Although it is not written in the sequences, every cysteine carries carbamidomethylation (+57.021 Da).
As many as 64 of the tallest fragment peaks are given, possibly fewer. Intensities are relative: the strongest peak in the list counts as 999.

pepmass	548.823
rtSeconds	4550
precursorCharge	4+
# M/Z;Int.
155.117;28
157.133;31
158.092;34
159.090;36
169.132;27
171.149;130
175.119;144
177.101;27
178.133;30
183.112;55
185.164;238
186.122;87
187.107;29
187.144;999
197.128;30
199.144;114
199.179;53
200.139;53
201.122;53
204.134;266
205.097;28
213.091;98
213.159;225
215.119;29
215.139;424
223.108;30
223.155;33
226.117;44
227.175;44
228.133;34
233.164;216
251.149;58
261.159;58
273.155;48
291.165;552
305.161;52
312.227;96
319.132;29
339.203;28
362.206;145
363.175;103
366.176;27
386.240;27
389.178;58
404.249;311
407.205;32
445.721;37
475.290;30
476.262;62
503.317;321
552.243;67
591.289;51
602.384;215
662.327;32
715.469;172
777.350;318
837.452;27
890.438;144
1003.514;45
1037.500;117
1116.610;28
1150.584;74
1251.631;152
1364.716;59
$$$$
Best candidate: TIFLPQHIDADLILVVLSGK
Confidence in the match: near certain
Runners-up: nothing close
Molecular formula: C103H170N24O28; Theoretical neutral mass: 2191.2616 Da; Explained intensity: 77%; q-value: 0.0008; Observed mass: 2191.263 Da; Peptide ends: one end was not made by the enzyme; Stretches of unproven order: T1-I2, P5-H7, I8-D11, G19-K20
Marked peaks: 204.134: y2, 291.165: y3, 404.249: y4, 503.317: y5, 602.384: y6, 715.469: y7, 215.139: b2, 362.206: b3, 475.290: b4, 837.452: b7, 1251.631: b11, 1364.716: b12, 186.122: y2-H2O, 187.107: y2-NH3, 273.155: y3-H2O, 386.240: y4-H2O, 197.128: b2-H2O, 187.144: a2, 171.149: int. VV-CO, 183.112: int. LS-H2O, 185.164: int. LV-CO, 199.144: int. VV, 199.179: int. LI-CO, 201.122: int. LS, 213.159: int. LV, 223.155: int. HI-CO, 226.117: int. PQ, 227.175: int. LI, 233.164: int. IF-CO, 251.149: int. HI, 261.159: int. IF, 312.227: int. LVV, 339.203: int. LPQ, 363.175: int. PQH, 366.176: int. HID, 476.262: int. LPQH, 591.289: int. PQHID, 662.327: int. PQHIDA

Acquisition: The enzyme used for digestion was trypsin. Fragmentation = HCD.